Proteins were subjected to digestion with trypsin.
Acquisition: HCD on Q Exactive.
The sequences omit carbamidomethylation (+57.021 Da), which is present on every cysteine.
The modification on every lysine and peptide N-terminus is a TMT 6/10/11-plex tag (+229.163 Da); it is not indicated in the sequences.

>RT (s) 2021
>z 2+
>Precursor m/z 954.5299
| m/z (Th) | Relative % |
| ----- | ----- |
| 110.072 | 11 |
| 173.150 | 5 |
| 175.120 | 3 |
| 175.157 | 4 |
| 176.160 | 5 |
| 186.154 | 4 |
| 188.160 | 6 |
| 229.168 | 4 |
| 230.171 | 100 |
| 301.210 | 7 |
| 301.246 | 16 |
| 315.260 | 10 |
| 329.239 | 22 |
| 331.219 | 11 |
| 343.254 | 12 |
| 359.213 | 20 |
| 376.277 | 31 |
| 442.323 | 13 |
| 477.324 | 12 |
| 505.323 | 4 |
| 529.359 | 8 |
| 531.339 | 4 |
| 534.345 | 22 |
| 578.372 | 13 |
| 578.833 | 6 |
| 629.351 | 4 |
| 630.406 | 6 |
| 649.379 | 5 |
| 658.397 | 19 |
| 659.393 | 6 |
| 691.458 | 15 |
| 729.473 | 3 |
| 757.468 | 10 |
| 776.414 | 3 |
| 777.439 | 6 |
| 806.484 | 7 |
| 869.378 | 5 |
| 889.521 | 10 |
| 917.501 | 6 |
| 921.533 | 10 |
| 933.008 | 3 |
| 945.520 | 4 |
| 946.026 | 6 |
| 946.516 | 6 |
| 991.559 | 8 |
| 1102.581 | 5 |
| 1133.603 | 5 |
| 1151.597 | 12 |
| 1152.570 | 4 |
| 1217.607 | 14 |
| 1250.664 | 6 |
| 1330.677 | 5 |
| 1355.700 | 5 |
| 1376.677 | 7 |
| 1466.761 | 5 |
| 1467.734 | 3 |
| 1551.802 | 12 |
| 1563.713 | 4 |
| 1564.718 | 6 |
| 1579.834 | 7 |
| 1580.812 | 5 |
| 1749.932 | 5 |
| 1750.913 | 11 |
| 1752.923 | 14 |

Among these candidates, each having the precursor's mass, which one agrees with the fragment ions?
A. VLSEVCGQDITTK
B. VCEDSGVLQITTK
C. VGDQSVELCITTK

The answer is A, VLSEVCGQDITTK. Matched ions (b and y): 18 for A, 8 for B and 9 for C.

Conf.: very strong
Identified fragments:
y1: 376.277
y2: 477.324
y3: 578.372
y4: 691.458
y5: 806.484
y7: 991.559
y8: 1151.597
y9: 1250.664
y12: 1579.834
b1: 329.239
b2: 442.323
b3: 529.359
b4: 658.397
b5: 757.468
b6: 917.501
b8: 1102.581
b9: 1217.607
b10: 1330.677
a1: 301.246
a4: 630.406
a5: 729.473
precursor-18^2: 945.520
precursor-17^2: 946.026
whole tag: 230.171